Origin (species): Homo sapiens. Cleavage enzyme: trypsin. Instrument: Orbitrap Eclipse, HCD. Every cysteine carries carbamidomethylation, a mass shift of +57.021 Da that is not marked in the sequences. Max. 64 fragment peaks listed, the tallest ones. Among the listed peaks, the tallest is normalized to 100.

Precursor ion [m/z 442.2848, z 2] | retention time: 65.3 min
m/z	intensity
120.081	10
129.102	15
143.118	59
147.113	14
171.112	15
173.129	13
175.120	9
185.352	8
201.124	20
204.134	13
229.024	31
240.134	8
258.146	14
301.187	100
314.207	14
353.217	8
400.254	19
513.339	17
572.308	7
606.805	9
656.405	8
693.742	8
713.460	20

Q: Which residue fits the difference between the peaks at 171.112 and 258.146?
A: gap=87.034; residue=serine (S); residue mass=87.032

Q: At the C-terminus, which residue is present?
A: Lysine [K].

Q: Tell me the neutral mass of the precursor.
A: 882.555 Da, from (m/z − 1.00728) × 2.

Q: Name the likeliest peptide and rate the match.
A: GISLIVPGK
Confidence: near certain, 99%
Other candidates: -

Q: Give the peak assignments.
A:
| m/z | ion |
|---|---|
| 129.102 | y1-18 |
| 143.118 | a2 |
| 147.113 | y1 |
| 171.112 | b2 |
| 173.129 | int(IS-28) |
| 201.124 | int(IS) |
| 204.134 | y2 |
| 240.134 | b3-18 |
| 258.146 | b3 |
| 301.187 | y3 |
| 314.207 | int(ISL) |
| 353.217 | b4-18 |
| 400.254 | y4 |
| 513.339 | y5 |
| 713.460 | y7 |

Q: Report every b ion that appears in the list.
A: b2 and b3.

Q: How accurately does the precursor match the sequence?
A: +1.3 ppm, based on a calculated m/z of 442.2842.

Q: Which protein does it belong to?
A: Rap1 GTPase-activating protein 1 (RAP1GAP, P47736), residues 475 to 483.